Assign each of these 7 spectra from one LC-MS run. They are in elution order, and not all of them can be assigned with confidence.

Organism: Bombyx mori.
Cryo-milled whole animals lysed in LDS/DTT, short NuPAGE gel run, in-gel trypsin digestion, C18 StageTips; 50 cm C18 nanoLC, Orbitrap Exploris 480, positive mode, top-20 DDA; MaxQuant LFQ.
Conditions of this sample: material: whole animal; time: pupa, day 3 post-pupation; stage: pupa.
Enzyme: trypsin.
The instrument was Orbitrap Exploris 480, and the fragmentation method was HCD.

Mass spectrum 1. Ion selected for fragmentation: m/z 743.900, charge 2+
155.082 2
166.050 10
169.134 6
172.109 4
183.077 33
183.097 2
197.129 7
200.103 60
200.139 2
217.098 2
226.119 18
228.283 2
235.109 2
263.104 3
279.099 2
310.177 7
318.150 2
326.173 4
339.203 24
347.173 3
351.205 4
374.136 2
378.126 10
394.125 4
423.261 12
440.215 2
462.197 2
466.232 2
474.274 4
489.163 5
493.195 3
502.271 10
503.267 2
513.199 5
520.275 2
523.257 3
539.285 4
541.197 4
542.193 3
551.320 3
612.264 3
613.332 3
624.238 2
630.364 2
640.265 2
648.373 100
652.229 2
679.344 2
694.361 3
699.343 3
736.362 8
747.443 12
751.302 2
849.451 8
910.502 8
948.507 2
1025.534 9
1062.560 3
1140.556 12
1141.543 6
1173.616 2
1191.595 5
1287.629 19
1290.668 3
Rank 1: VPVENVLGGVGN[Deamidated]GFK (confidence 0.90)
Peak identities:
155.082 2 ?
166.050 10 ?
169.134 6 a2
172.109 4 ?
183.077 33 ?
183.097 2 ?
197.129 7 b2
200.103 60 ?
200.139 2 ?
217.098 2 ?
226.119 18 ?
228.283 2 ?
235.109 2 ?
263.104 3 ?
279.099 2 ?
310.177 7 ?
318.150 2 ?
326.173 4 ?
339.203 24 ?
347.173 3 ?
351.205 4 y3
374.136 2 ?
378.126 10 ?
394.125 4 ?
423.261 12 ?
440.215 2 ?
462.197 2 ?
466.232 2 y4
474.274 4 ?
489.163 5 ?
493.195 3 ?
502.271 10 ?
503.267 2 ?
513.199 5 ?
520.275 2 ?
523.257 3 y5
539.285 4 b5
541.197 4 ?
542.193 3 ?
551.320 3 ?
612.264 3 ?
613.332 3 ?
624.238 2 ?
630.364 2 ?
640.265 2 ?
648.373 100 ?
652.229 2 ?
679.344 2 y7
694.361 3 y14++
699.343 3 ?
736.362 8 y8
747.443 12 ?
751.302 2 ?
849.451 8 y9
910.502 8 ?
948.507 2 y10
1025.534 9 ?
1062.560 3 y11
1140.556 12 ?
1141.543 6 ?
1173.616 2 ?
1191.595 5 y12
1287.629 19 ?
1290.668 3 y13

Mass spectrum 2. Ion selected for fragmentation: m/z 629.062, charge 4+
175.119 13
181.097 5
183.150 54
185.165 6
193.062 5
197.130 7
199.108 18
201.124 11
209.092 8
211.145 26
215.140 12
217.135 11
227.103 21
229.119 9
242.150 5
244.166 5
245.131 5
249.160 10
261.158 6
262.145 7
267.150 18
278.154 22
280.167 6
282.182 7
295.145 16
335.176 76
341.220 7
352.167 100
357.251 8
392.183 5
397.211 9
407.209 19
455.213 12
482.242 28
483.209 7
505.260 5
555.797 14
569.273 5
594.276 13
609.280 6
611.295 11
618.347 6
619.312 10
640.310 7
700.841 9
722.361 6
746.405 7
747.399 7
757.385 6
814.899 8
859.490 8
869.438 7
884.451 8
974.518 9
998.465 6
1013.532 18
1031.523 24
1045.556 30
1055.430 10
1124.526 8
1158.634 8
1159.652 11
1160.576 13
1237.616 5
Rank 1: EPVFNANIDLYLDFDKNKN[Deamidated]DK (confidence 0.65) / EPVFNANIDLYLDFDKN[Deamidated]KNDK (confidence 0.25) / something unlisted (confidence 0.10)
Peak identities (first sequence):
175.119 13 ?
181.097 5 ?
183.150 54 ?
185.165 6 ?
193.062 5 ?
197.130 7 ?
199.108 18 a2
201.124 11 ?
209.092 8 b2-H2O
211.145 26 ?
215.140 12 ?
217.135 11 ?
227.103 21 b2
229.119 9 ?
242.150 5 ?
244.166 5 ?
245.131 5 ?
249.160 10 ?
261.158 6 ?
262.145 7 ?
267.150 18 ?
278.154 22 ?
280.167 6 ?
282.182 7 ?
295.145 16 ?
335.176 76 ?
341.220 7 ?
352.167 100 ?
357.251 8 ?
392.183 5 ?
397.211 9 ?
407.209 19 ?
455.213 12 ?
482.242 28 ?
483.209 7 ?
505.260 5 y4
555.797 14 ?
569.273 5 b5-H2O
594.276 13 ?
609.280 6 ?
611.295 11 ?
618.347 6 ?
619.312 10 y5
640.310 7 b6-H2O
700.841 9 y11++
722.361 6 ?
746.405 7 ?
747.399 7 y6
757.385 6 y12++
814.899 8 y13++
859.490 8 ?
869.438 7 ?
884.451 8 ?
974.518 9 ?
998.465 6 ?
1013.532 18 ?
1031.523 24 ?
1045.556 30 ?
1055.430 10 ?
1124.526 8 y9
1158.634 8 ?
1159.652 11 ?
1160.576 13 ?
1237.616 5 y10

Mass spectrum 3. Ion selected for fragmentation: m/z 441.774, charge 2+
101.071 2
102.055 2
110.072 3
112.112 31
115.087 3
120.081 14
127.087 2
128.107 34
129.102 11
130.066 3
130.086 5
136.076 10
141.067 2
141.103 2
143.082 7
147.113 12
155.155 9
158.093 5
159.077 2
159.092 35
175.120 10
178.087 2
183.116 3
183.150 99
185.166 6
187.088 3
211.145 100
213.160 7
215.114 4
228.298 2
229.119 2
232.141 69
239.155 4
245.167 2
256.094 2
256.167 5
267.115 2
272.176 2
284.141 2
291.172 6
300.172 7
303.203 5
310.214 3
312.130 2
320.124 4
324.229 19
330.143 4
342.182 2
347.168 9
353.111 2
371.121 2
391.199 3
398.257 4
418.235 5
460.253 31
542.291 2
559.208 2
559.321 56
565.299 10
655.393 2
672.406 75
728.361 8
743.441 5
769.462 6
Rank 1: [Delta:H(2)C(2)]-LALVLDGR (confidence 0.85) / something unlisted (confidence 0.15)
Peak identities:
101.071 2 ?
102.055 2 ?
110.072 3 ?
112.112 31 a1
115.087 3 ?
120.081 14 ?
127.087 2 ?
128.107 34 ?
129.102 11 ?
130.066 3 ?
130.086 5 ?
136.076 10 ?
141.067 2 ?
141.103 2 ?
143.082 7 ?
147.113 12 ?
155.155 9 ?
158.093 5 y1-NH3
159.077 2 ?
159.092 35 ?
175.120 10 y1
178.087 2 ?
183.116 3 ?
183.150 99 a2
185.166 6 internal LV-CO
187.088 3 ?
211.145 100 b2
213.160 7 internal LV
215.114 4 y2-NH3
228.298 2 ?
229.119 2 internal LD
232.141 69 y2
239.155 4 ?
245.167 2 ?
256.094 2 ?
256.167 5 ?
267.115 2 ?
272.176 2 ?
284.141 2 ?
291.172 6 ?
300.172 7 ?
303.203 5 ?
310.214 3 ?
312.130 2 ?
320.124 4 ?
324.229 19 b3
330.143 4 y3-NH3
342.182 2 ?
347.168 9 y3
353.111 2 ?
371.121 2 ?
391.199 3 ?
398.257 4 ?
418.235 5 ?
460.253 31 y4
542.291 2 y5-NH3
559.208 2 ?
559.321 56 y5
565.299 10 ?
655.393 2 ?
672.406 75 y6
728.361 8 ?
743.441 5 y7
769.462 6 ?

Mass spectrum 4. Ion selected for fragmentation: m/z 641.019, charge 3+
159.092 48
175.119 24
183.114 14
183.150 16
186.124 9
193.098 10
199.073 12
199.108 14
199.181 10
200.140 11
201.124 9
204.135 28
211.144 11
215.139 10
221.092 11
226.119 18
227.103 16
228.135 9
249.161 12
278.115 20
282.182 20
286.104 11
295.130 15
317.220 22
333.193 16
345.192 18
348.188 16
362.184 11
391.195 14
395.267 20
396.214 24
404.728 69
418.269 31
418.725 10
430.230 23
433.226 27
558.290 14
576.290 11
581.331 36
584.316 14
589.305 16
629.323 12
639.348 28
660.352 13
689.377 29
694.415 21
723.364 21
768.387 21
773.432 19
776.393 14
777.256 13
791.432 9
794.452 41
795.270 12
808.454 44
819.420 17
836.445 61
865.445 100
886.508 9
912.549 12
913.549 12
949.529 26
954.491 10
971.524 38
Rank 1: LPLHNNFIYNLYTLGK isolated at M+1 (confidence 0.99)
Peak identities:
159.092 48 ?
175.119 24 ?
183.114 14 ?
183.150 16 a2
186.124 9 y2-H2O
193.098 10 ?
199.073 12 ?
199.108 14 ?
199.181 10 ?
200.140 11 ?
201.124 9 y4-NH3++
204.135 28 y2
211.144 11 b2
215.139 10 ?
221.092 11 ?
226.119 18 ?
227.103 16 ?
228.135 9 ?
249.161 12 ?
278.115 20 ?
282.182 20 ?
286.104 11 ?
295.130 15 ?
317.220 22 y3
333.193 16 ?
345.192 18 b6++
348.188 16 ?
362.184 11 ?
391.195 14 ?
395.267 20 ?
396.214 24 ?
404.728 69 ?
418.269 31 y4
418.725 10 b7++
430.230 23 ?
433.226 27 ?
558.290 14 ?
576.290 11 internal PLHNN
581.331 36 y5
584.316 14 ?
589.305 16 ?
629.323 12 ?
639.348 28 ?
660.352 13 ?
689.377 29 b6
694.415 21 y6
723.364 21 internal PLHNNF
768.387 21 ?
773.432 19 ?
776.393 14 ?
777.256 13 ?
791.432 9 y7-NH3
794.452 41 ?
795.270 12 ?
808.454 44 y7
819.420 17 b7-NH3
836.445 61 b7
865.445 100 ?
886.508 9 ?
912.549 12 ?
913.549 12 ?
949.529 26 b8
954.491 10 y8-NH3
971.524 38 y8

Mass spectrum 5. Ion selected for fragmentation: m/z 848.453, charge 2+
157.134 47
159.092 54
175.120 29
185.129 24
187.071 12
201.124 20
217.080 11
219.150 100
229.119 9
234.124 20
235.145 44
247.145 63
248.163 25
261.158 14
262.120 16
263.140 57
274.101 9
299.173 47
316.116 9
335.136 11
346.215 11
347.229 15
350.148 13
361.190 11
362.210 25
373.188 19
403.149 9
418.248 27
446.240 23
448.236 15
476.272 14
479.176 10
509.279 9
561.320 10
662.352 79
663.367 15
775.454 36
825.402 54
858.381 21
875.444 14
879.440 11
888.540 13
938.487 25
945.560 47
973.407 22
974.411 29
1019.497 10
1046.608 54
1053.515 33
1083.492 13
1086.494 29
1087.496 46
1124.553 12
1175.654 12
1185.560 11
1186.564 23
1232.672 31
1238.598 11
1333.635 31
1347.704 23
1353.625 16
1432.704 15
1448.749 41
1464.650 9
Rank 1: FVTDGETGLITLC[Carbamidomethyl]IR isolated at M+1 (confidence 0.90)
Peak identities:
157.134 47 ?
159.092 54 ?
175.120 29 y1
185.129 24 ?
187.071 12 ?
201.124 20 ?
217.080 11 ?
219.150 100 a2
229.119 9 ?
234.124 20 ?
235.145 44 ?
247.145 63 b2
248.163 25 ?
261.158 14 ?
262.120 16 ?
263.140 57 ?
274.101 9 ?
299.173 47 ?
316.116 9 ?
335.136 11 ?
346.215 11 ?
347.229 15 ?
350.148 13 ?
361.190 11 ?
362.210 25 ?
373.188 19 ?
403.149 9 internal TDGE
418.248 27 ?
446.240 23 ?
448.236 15 y3
476.272 14 ?
479.176 10 ?
509.279 9 ?
561.320 10 y4
662.352 79 ?
663.367 15 ?
775.454 36 y6
825.402 54 ?
858.381 21 ?
875.444 14 ?
879.440 11 ?
888.540 13 y7
938.487 25 ?
945.560 47 y8
973.407 22 ?
974.411 29 ?
1019.497 10 ?
1046.608 54 y9
1053.515 33 ?
1083.492 13 ?
1086.494 29 ?
1087.496 46 ?
1124.553 12 ?
1175.654 12 y10
1185.560 11 ?
1186.564 23 ?
1232.672 31 y11
1238.598 11 ?
1333.635 31 ?
1347.704 23 y12
1353.625 16 ?
1432.704 15 ?
1448.749 41 y13
1464.650 9 ?

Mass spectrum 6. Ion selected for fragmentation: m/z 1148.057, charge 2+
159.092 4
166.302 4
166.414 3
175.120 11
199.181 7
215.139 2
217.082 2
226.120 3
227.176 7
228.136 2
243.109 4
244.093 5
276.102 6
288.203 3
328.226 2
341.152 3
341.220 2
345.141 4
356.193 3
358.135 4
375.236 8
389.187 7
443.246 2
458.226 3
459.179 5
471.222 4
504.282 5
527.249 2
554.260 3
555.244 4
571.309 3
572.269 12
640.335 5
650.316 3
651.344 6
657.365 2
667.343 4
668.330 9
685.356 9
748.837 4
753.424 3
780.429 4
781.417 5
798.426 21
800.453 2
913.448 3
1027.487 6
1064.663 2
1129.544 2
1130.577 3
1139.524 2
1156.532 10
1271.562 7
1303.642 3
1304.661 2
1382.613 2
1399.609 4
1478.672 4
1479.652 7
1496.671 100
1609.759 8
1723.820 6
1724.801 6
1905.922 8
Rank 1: LLTDQNLPQDENDFFESLR isolated at M+1 (confidence 0.90)
Peak identities:
159.092 4 ?
166.302 4 ?
166.414 3 ?
175.120 11 y1
199.181 7 a2
215.139 2 internal LT
217.082 2 internal TD
226.120 3 internal PQ
227.176 7 b2
228.136 2 internal NL
243.109 4 internal QN
244.093 5 internal DQ
276.102 6 ?
288.203 3 y2
328.226 2 b3
341.152 3 ?
341.220 2 ?
345.141 4 internal TDQ
356.193 3 internal QNL
358.135 4 internal DQN
375.236 8 y3
389.187 7 ?
443.246 2 b4
458.226 3 internal LTDQ
459.179 5 ?
471.222 4 internal DQNL
504.282 5 y4
527.249 2 ?
554.260 3 ?
555.244 4 ?
571.309 3 b5
572.269 12 ?
640.335 5 ?
650.316 3 ?
651.344 6 y5
657.365 2 ?
667.343 4 b6-H2O
668.330 9 b6-NH3
685.356 9 b6
748.837 4 y12++
753.424 3 ?
780.429 4 b7-H2O
781.417 5 b7-NH3
798.426 21 b7
800.453 2 ?
913.448 3 y7
1027.487 6 y8
1064.663 2 ?
1129.544 2 ?
1130.577 3 ?
1139.524 2 ?
1156.532 10 y9
1271.562 7 y10
1303.642 3 ?
1304.661 2 ?
1382.613 2 y11-NH3
1399.609 4 y11
1478.672 4 b13-H2O
1479.652 7 b13-NH3
1496.671 100 b13
1609.759 8 y13
1723.820 6 y14
1724.801 6 ?
1905.922 8 ?

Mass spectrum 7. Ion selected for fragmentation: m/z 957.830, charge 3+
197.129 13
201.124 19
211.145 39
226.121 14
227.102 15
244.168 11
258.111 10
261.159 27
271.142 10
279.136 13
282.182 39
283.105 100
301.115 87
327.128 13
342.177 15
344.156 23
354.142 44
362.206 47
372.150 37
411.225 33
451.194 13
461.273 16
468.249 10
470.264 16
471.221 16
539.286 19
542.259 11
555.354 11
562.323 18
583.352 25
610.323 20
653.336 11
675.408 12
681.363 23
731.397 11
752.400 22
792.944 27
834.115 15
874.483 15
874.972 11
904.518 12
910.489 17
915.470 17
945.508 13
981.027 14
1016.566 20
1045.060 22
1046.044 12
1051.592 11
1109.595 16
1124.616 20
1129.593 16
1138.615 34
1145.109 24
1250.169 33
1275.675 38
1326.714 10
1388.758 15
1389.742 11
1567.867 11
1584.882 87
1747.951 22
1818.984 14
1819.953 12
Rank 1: EGNAPLAEGAAAAYPVLHSFTQLTVTNK isolated at M+1 (confidence 0.99)
Peak identities:
197.129 13 internal PV
201.124 19 internal TV
211.145 39 internal PL
226.121 14 ?
227.102 15 ?
244.168 11 ?
258.111 10 internal AEG
261.159 27 y2
271.142 10 internal GAAA
279.136 13 ?
282.182 39 internal APL
283.105 100 b3-H2O
301.115 87 b3
327.128 13 ?
342.177 15 ?
344.156 23 a4
354.142 44 b4-H2O
362.206 47 y3
372.150 37 b4
411.225 33 internal PLAE
451.194 13 b5-H2O
461.273 16 y4
468.249 10 internal PLAEG
470.264 16 ?
471.221 16 ?
539.286 19 internal PLAEGA
542.259 11 ?
555.354 11 ?
562.323 18 y5
583.352 25 ?
610.323 20 ?
653.336 11 b7
675.408 12 y6
681.363 23 ?
731.397 11 ?
752.400 22 ?
792.944 27 y14++
834.115 15 ?
874.483 15 y15++
874.972 11 ?
904.518 12 y8
910.489 17 ?
915.470 17 ?
945.508 13 y17++
981.027 14 y18++
1016.566 20 y19++
1045.060 22 y20++
1046.044 12 ?
1051.592 11 y9
1109.595 16 y21++
1124.616 20 ?
1129.593 16 ?
1138.615 34 y10
1145.109 24 y22++
1250.169 33 y24++
1275.675 38 y11
1326.714 10 ?
1388.758 15 y12
1389.742 11 ?
1567.867 11 y14-NH3
1584.882 87 y14
1747.951 22 y15
1818.984 14 y16
1819.953 12 ?